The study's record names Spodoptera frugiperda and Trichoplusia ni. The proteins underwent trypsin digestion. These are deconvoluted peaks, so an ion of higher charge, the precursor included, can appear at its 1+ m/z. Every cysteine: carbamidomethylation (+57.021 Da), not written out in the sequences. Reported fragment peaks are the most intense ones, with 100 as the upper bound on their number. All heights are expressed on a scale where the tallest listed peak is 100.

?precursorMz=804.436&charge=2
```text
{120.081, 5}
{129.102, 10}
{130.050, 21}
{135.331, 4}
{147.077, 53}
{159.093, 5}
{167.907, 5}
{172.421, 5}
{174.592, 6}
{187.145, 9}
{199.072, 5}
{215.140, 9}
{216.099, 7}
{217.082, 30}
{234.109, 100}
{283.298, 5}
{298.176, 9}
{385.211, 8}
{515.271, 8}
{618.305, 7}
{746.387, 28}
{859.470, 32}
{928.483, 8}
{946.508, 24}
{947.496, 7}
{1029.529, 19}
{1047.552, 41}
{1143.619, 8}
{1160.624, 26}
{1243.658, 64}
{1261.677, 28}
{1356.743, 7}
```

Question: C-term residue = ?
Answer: It is glutamine (Q).

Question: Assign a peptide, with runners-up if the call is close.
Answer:
1. KLDFGGQLSTLTLSQ, probability 99%

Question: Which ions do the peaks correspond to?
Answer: 120.081 = immonium F, 130.050 = y1-17, 147.077 = y1, 187.145 = TL-28 internal, 215.140 = TL internal, 216.099 = y2-18, 217.082 = y2-17, 234.109 = y2, 515.271 = b10-18^2, 746.387 = b7, 859.470 = b8, 928.483 = b9-18, 946.508 = b9, 1029.529 = b10-18, 1047.552 = b10, 1143.619 = b11-17, 1160.624 = b11, 1243.658 = b12-18, 1261.677 = b12, 1356.743 = b13-18

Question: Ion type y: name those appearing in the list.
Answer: y1 and y2.